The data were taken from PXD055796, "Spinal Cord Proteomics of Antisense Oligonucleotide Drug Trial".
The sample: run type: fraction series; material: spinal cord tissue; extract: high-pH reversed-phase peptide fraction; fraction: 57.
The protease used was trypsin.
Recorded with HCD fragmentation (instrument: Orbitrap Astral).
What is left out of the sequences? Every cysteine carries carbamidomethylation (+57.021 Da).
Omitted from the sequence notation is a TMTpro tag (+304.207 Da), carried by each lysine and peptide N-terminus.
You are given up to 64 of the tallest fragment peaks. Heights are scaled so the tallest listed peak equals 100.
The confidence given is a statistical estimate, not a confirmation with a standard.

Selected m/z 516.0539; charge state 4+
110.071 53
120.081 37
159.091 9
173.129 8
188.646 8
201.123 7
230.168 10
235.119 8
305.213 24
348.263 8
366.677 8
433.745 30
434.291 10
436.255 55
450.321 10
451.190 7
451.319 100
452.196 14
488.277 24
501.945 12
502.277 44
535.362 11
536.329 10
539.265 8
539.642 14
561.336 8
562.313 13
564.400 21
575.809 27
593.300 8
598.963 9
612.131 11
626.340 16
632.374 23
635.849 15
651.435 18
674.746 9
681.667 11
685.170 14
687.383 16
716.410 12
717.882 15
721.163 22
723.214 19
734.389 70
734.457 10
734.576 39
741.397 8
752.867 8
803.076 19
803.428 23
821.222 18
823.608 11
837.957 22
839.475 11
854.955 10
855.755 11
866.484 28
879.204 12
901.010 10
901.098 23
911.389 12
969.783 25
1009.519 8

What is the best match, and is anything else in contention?
MPVPHHFFLSLK
How sure: secure

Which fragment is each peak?
y1 at 451.319 | y2 at 564.400 | y3 at 651.435 | b1 at 436.255 | b3 at 632.374 | b5 at 866.484 | b5(2+) at 433.745 | b6(2+) at 502.277 | b7(2+) at 575.809 | y1-NH3 at 434.291 | imm H at 110.071 | imm F at 120.081 | cleaved tag at 305.213

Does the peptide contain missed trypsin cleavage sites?
Missed sites: 0.

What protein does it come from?
Dedicator of cytokinesis protein 3 (DOCK3, Q8IZD9), residues 211 to 222.